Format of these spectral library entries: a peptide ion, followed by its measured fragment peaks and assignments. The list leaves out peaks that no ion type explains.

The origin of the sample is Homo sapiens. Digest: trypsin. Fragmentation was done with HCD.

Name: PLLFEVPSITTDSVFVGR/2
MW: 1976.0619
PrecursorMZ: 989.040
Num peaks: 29
120.081 21 imm(F)
173.128 3 int(SI-CO)
175.119 7 y(1)
183.149 20 a(2)
197.128 7 int(VP)
199.180 2 int(LL-CO)
201.123 7 int(SI)
211.144 42 b(2)
215.140 2 int(IT)
227.176 3 int(LL)
232.142 5 y(2)
233.165 6 int(LF-CO)
261.159 9 int(LF)
277.117 3 int(FE)
324.227 20 b(3)
390.204 3 int(LFE)
443.302 3 a(4)
471.297 7 b(4)
572.343 6 a(5)
600.339 28 b(5)
664.377 10 y(6)
671.412 7 a(6)
699.408 16 b(6)
981.496 8 y(9)
1181.615 5 y(11)
1278.666 100 y(12)
1377.736 13 y(13)
1506.776 10 y(14)
1653.840 11 y(15)
Posterior probability: 99%

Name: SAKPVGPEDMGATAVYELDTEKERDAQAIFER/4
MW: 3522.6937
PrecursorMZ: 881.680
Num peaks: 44
104.053 10 imm(M)
136.076 19 imm(Y)
169.134 9 int(PV-CO)
175.119 9 y(1)
197.129 5 int(PV)
200.140 10 int(AK)
287.172 12 b(3)
293.113 4 int(YE)
325.225 5 int(KPV)
399.152 4 int(GPED)
483.292 8 b(5)
540.315 9 b(6)
595.274 11 int(PVGPED)
612.291 14 b(13)-H2O^2+
621.297 12 b(13)^2+
647.811 12 b(14)-H2O^2+
656.817 11 b(14)^2+
705.010 19 y(17)^3+
738.036 9 y(18)^3+
746.387 4 y(12)^2+
761.714 12 y(19)^3+
795.398 7 y(20)^3+
796.903 24 y(13)^2+
810.142 15 y(29)^4+
810.388 17 y(29)^4+ isotope
854.425 20 y(14)^2+
877.430 23 prec-NH3^4+
877.679 13 prec-NH3^4+ isotope
910.962 30 y(15)^2+
966.483 4 y(16)-H2O^2+
975.483 35 y(16)^2+
995.475 5 y(26)^3+
1014.476 24 y(27)^3+
1057.015 100 y(17)^2+
1069.498 4 b(11)
1074.186 9 b(30)^3+
1079.852 69 y(29)^3+
1088.540 12 y(9)-NH3
1106.550 43 y(18)^2+
1140.533 11 b(12)
1142.065 28 y(19)^2+
1192.593 24 y(20)^2+
1228.103 7 y(21)^2+
1256.619 20 y(22)^2+
Posterior probability: 99%

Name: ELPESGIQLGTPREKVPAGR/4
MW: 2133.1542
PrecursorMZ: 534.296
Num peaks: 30
101.071 24 imm(Q)
102.055 32 a(1)
129.066 18 int(AG)
175.119 32 y(1)
197.128 36 int(VP)
199.108 46 int(TP)
200.619 58 y(4)^2+
215.139 100 a(2)
225.124 10 b(2)-H2O
227.103 50 int(PE)
243.134 22 b(2)
371.156 15 int(PESG)
400.231 57 y(4)
473.765 22 y(18)^4+
474.016 23 y(18)^4+ isotope
484.241 21 int(PESGI)
505.300 17 y(9)^2+
555.823 15 y(10)^2+
555.983 9 y(16)^3+
575.329 18 y(11)-H2O^2+
584.333 94 y(11)^2+
612.299 21 int(PESGIQ)
631.352 54 y(18)^3+
640.876 64 y(12)^2+
696.390 19 y(13)-NH3^2+
704.909 28 y(13)^2+
705.408 45 y(13)^2+ isotope
789.958 8 y(15)^2+
833.475 44 y(16)^2+
897.993 25 y(17)^2+
Posterior probability: 99%

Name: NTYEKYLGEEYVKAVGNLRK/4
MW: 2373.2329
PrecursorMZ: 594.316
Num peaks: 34
187.070 7 int(GE)
188.101 28 a(2)
198.086 4 b(2)-H2O
216.096 22 b(2)
237.121 17 int(TY-CO)
240.133 17 int(EK-H2O)
247.106 5 int(TY-H2O)
258.145 6 int(EK)
265.115 24 int(TY)
293.112 13 int(YE)
316.112 16 int(GEE)
421.203 6 int(YEK)
443.279 22 y(8)^2+
479.173 5 int(GEEY)
490.192 5 b(4)-H2O
492.815 12 y(9)^2+
530.338 7 y(4)
570.334 4 y(5)-NH3
574.346 20 y(10)^2+
587.358 50 y(5)
638.868 25 y(11)^2+
686.425 52 y(6)
703.384 13 y(12)^2+
722.893 16 y(13)-H2O^2+
731.897 52 y(13)^2+
732.401 54 y(13)^2+ isotope
740.435 7 y(7)-NH3
757.462 100 y(7)
782.329 4 b(6)-NH3
788.440 27 y(14)^2+
869.973 42 y(15)^2+
885.556 67 y(8)
934.016 6 y(16)^2+
984.625 15 y(9)
Posterior probability: 99%

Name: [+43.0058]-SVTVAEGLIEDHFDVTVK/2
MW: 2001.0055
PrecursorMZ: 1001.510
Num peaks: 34
129.102 4 y(1)-H2O
130.087 5 y(1)-NH3
147.113 9 y(1)
173.129 11 int(VT-CO)
183.112 4 int(VT-H2O)
201.123 13 int(VT)
212.103 28 b(2)-H2O
230.113 14 b(2)
246.181 6 y(2)
258.109 4 int(AEG)
272.160 6 int(TVA)
303.166 5 a(3)
313.150 100 b(3)-H2O
316.149 7 int(DVT)
331.161 39 b(3)
347.229 10 y(3)
400.163 5 int(DHF)
412.219 61 b(4)-H2O
430.229 25 b(4)
446.298 8 y(4)
501.267 15 b(5)
515.189 4 int(DHFD)
561.326 7 y(5)
687.334 4 b(7)
708.392 9 y(6)
845.451 16 y(7)
960.478 8 y(8)
1089.522 12 y(9)
1202.605 11 y(10)
1315.699 4 y(11)
1316.712 5 y(11) isotope
1372.710 19 y(12)
1501.753 9 y(13)
1572.788 21 y(14)
Posterior probability: 99%